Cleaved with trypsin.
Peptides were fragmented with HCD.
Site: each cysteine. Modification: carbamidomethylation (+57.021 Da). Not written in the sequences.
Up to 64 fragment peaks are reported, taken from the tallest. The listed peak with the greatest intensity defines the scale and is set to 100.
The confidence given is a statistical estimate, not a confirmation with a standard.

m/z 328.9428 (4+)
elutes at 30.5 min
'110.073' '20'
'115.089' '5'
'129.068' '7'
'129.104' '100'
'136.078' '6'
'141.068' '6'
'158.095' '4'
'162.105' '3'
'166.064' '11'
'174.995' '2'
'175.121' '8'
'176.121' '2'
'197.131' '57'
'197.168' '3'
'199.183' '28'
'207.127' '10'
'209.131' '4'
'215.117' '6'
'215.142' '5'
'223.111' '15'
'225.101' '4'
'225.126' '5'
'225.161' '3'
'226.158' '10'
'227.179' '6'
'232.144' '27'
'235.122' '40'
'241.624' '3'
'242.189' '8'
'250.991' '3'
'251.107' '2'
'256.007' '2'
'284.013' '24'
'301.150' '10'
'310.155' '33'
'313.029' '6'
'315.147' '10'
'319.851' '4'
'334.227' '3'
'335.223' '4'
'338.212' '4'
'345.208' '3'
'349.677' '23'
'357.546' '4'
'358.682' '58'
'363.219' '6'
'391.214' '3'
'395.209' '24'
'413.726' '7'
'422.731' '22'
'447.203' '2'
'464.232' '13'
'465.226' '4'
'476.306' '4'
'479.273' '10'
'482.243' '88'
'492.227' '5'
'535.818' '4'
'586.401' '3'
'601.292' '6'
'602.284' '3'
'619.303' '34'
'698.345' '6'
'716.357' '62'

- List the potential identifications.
  #1 ELLLKPHSYGR (firm)

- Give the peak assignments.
  175.121  y1
232.144  y2
395.209  y3
482.243  y4
241.624  y4^2
619.303  y5
310.155  y5^2
716.357  y6
358.682  y6^2
422.731  y7^2
479.273  y8^2
319.851  y8^3
535.818  y9^2
357.546  y9^3
158.095  y1-17
215.117  y2-17
464.232  y4-18
601.292  y5-18
301.150  y5-18^2
698.345  y6-18
349.677  y6-18^2
413.726  y7-18^2
225.126  b2-18
338.212  b3-18
215.142  a2
199.183  int. LL-28
207.127  int. PH-28
223.111  int. SY-28
225.101  int. HS
226.158  int. KP
227.179  int. LL
235.122  int. PH
242.189  int. LK
251.107  int. SY
363.219  int. KPH
476.306  int. LKPH
110.073  Imm-H
136.078  Imm-Y

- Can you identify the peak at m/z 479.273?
  The signal at m/z 479.273 is annotated y8^2: the last 8 residues (LKPHSYGR), charge 2+.

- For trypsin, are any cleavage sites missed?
  Missed cleavages: none.

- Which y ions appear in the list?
  y1, y2, y3, y4, y5, y6, y7, y8 and y9.